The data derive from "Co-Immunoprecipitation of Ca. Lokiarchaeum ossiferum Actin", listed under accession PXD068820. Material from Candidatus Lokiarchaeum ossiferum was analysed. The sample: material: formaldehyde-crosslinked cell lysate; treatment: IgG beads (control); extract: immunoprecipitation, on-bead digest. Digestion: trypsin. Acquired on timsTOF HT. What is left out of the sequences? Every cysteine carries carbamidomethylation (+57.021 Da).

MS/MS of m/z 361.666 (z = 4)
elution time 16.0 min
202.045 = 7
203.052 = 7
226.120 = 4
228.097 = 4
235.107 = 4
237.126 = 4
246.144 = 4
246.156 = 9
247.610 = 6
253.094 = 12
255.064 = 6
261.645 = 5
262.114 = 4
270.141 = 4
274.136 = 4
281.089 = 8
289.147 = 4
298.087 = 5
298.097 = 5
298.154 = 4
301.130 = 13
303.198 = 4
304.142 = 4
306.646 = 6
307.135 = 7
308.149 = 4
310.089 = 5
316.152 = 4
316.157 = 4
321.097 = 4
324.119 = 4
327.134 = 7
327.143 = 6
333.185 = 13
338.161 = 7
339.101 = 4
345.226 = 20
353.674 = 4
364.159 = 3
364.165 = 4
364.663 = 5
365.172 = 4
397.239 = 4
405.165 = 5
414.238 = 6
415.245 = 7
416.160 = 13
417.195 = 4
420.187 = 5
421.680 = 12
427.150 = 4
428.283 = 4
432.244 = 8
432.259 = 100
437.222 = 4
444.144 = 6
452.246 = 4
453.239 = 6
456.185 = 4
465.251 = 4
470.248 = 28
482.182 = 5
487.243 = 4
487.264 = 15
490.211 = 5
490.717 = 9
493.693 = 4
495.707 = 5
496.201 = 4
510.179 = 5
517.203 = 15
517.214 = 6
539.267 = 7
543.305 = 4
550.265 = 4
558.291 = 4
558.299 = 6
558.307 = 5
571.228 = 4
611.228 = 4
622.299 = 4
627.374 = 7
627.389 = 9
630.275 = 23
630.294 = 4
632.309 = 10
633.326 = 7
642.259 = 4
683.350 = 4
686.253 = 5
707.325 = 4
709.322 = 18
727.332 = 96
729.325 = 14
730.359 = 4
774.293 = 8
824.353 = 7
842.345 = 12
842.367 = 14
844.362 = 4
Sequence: TVTYHDPCHTGR, almost certain
Mods: only the fixed ones
Intensity explained: 31%
Backbone bonds with an ion: 6 of 11
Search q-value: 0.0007
Order not shown by the fragments: T1-Y4, T10-R12
Explained peaks: 727.33: y6; 470.25: y4; 630.28: y5; 709.32: y6-H2O; 517.20: int(TYHD); 842.37: y7; 333.19: y3; 421.68: y7^2; 307.14: y5-NH3^2; 824.35: y7-H2O; 327.14: y8^3; 510.18: int(HDPC); 490.21: y8^2; 316.16: y3-NH3; 364.17: y6^2